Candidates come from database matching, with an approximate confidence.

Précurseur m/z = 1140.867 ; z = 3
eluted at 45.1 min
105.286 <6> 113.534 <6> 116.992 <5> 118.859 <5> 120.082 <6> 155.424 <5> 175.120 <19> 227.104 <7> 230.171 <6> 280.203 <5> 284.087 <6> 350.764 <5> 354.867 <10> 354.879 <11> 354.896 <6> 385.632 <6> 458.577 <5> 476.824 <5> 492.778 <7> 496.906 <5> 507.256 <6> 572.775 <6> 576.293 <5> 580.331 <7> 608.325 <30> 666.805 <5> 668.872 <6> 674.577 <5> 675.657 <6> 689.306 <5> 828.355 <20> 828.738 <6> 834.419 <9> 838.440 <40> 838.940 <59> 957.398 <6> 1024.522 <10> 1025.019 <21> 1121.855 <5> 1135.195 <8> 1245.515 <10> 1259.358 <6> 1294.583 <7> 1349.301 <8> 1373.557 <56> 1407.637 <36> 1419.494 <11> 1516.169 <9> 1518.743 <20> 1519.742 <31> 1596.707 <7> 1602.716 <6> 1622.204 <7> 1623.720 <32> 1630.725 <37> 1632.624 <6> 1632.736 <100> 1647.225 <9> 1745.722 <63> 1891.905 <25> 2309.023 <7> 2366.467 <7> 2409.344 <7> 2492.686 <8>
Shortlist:
* (+304.21)-SSEPEVFVRPQDSIGDEASEEMSSSSSSR: strong, 90%
Modified residues: a TMTpro tag on the N-terminus
Chemical formula: C133[13C]7H223N37[15N]2O58S
Monoisotopic mass: 3419.5595 Da
Explained intensity: 39%
Bond coverage: 7 of 28
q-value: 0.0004
Protein: Seminal vesicle secretory protein 4 (Svs4, P18419)
Measured neutral mass: 3419.579 Da
Order not shown by the fragments: S1-E3, P4-E5, V6-D12, S13-D16, E17-E20, M22-S28
Peak labels:
- y1, 175.120
- y8, 828.355
- y9, 957.398
- y13, 1373.557
- y17, 1745.722
- b3, 608.325
- b5, 834.419
- b12^2+, 838.440
- b16^2+, 1024.522
- a3, 580.331
- parent-17^3+, 1135.195
- F immonium, 120.082
- b12^2+ isotope, 838.940
- b16^2+ isotope, 1025.019

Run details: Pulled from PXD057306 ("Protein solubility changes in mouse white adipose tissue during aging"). Species sampled: Mus musculus. Sample details: run type: fraction series; material: white adipose tissue; fraction: basic pH reverse phase fraction 12. The sample was digested using trypsin. Recorded with HCD fragmentation (instrument: Q Exactive HF).